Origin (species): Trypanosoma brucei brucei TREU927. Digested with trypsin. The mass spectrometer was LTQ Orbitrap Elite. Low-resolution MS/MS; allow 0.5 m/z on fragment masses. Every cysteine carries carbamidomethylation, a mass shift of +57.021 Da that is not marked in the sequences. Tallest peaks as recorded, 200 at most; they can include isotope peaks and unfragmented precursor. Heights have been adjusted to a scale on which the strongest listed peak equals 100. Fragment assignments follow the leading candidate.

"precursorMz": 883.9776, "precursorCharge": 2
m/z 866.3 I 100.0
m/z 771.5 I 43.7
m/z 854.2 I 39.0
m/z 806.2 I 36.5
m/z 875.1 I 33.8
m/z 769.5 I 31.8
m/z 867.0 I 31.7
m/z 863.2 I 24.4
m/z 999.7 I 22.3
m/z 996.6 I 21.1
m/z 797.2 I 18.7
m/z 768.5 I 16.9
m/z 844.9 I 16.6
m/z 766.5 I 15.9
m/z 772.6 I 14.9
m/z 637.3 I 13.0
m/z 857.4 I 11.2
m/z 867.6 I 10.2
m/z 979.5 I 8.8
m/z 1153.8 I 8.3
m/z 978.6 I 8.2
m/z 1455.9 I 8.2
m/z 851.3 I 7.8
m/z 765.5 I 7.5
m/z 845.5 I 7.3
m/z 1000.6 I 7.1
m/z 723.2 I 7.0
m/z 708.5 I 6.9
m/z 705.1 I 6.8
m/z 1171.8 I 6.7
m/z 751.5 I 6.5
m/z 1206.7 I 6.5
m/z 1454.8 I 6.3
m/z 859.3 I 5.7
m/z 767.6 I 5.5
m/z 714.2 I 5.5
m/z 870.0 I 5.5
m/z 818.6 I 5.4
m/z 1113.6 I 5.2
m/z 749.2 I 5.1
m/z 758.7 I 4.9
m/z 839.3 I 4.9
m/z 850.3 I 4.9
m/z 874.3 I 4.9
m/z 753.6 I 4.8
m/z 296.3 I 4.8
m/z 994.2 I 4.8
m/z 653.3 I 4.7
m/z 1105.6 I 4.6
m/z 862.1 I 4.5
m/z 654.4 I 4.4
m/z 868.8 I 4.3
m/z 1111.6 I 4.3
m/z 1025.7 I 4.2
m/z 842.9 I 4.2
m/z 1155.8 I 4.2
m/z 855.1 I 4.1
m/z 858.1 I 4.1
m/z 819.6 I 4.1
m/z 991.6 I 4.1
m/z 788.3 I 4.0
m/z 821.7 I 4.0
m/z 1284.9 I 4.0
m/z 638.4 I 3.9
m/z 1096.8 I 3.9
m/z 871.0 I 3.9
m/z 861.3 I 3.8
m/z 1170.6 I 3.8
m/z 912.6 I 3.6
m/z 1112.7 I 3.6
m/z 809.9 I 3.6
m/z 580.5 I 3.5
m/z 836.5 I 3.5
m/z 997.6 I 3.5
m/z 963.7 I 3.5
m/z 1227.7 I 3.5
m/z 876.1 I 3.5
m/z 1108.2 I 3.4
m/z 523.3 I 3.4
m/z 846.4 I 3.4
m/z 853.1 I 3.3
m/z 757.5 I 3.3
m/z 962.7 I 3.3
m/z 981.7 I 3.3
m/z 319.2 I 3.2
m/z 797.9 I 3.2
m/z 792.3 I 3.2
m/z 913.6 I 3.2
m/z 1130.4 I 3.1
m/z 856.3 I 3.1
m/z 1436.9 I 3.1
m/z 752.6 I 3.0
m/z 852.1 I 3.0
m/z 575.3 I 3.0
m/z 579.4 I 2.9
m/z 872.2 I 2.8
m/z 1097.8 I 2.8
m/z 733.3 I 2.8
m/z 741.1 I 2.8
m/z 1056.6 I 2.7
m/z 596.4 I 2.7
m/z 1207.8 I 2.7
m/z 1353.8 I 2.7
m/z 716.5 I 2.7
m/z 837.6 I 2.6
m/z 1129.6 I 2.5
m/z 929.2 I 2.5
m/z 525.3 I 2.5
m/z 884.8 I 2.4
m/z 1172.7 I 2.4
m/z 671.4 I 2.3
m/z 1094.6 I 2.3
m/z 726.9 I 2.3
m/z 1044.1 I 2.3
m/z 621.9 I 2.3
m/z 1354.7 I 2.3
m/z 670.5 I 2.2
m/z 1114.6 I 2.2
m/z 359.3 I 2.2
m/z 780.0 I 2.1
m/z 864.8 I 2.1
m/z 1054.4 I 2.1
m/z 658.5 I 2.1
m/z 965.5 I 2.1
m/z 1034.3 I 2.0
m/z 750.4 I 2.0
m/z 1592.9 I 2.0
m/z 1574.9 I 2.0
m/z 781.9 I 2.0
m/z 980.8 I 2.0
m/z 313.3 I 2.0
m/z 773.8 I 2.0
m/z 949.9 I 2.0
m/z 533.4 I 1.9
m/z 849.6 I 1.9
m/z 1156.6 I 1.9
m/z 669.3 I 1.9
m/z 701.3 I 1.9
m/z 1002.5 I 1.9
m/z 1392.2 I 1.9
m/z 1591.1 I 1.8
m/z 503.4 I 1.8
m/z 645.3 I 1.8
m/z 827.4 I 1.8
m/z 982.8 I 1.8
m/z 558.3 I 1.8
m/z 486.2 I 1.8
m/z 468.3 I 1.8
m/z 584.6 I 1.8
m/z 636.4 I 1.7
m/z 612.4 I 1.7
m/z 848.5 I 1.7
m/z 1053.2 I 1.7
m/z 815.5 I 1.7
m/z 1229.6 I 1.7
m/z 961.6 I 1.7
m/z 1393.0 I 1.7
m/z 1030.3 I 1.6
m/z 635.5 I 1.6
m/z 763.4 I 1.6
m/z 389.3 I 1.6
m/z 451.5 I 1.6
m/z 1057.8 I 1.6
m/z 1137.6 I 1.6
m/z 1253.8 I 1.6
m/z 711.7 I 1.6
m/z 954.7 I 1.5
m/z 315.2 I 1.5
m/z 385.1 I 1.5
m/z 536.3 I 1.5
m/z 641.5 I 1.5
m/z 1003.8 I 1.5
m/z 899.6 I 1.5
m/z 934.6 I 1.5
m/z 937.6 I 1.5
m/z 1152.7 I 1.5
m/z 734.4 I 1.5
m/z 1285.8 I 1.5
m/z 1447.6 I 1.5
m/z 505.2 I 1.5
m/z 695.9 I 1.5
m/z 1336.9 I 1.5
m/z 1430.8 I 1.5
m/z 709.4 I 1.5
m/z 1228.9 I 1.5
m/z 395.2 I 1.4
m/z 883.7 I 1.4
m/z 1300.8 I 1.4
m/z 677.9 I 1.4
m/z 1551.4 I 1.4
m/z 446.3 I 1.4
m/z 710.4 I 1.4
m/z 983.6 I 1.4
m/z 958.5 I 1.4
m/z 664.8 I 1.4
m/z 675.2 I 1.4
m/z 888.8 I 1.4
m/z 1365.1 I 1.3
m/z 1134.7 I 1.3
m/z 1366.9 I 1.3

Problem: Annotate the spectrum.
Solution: 771.5 y7, 806.2 y15 2+, 875.1 p-H2O 2+, 999.7 y9, 996.6 b9, 797.2 b15 2+ or y15-H2O 2+, 768.5 b7, 772.6 y7 isotope, 979.5 b9-NH3, 1153.8 y11-H2O, 978.6 b9-H2O, 1000.6 y9 isotope, 1171.8 y11, 751.5 b7-NH3, 1454.8 y14, 296.3 b2-NH3, 653.3 b6, 997.6 b9 isotope, 981.7 y9-H2O, 1436.9 y14-H2O, 752.6 b7-NH3 isotope, 579.4 b5-NH3, 596.4 b5, 1172.7 y11 isotope, 359.3 y3, 658.5 y6, 1574.9 b15-H2O, 982.8 y9-H2O isotope

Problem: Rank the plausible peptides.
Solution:
1. RRPGEGDIDLSVLPSR [confident]